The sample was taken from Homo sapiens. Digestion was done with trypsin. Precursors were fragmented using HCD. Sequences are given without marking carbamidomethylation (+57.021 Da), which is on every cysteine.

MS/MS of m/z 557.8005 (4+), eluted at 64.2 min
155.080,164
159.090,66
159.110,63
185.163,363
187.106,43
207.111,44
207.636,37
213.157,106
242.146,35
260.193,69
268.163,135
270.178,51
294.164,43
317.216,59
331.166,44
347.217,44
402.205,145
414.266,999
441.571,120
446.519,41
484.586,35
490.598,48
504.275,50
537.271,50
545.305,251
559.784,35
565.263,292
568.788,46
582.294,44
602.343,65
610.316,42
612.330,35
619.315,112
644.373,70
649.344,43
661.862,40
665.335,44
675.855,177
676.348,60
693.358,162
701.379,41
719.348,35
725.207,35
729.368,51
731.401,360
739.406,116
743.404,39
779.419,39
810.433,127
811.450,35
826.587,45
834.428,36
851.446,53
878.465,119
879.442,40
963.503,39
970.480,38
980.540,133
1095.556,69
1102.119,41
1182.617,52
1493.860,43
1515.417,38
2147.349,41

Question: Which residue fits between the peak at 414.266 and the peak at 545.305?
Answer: The spacing of 131.039 matches methionine (M), whose residue mass is 131.040.

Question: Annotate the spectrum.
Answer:
ion	m/z
int(PG)	155.08
Imm-W	159.09
y3²⁺	159.11
int(SV)	187.11
y4²⁺	207.64
y2	260.19
int(PGL)	268.16
y3	317.22
b3	331.17
b4	402.21
y4	414.27
b8²⁺	504.28
a5	537.27
y5	545.31
b9-H2O²⁺	559.78
b5	565.26
b9²⁺	568.79
b10²⁺	619.32
y6	644.37
b11²⁺	675.86
b6	693.36
y7	731.40
a7	851.45
y8	878.47
b7	879.44

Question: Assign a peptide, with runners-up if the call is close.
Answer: RSSAYKWKETLFSVMPGLK
Conf.: 99%

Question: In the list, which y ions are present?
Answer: y2, y3, y4, y5, y6, y7 and y8.

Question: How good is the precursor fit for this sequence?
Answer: Theoretical m/z 557.8029; mass error -4.2 ppm.

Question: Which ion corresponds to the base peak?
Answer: The ion at m/z 414.266 is y4, corresponding to the last 4 residues (PGLK), charge 1+.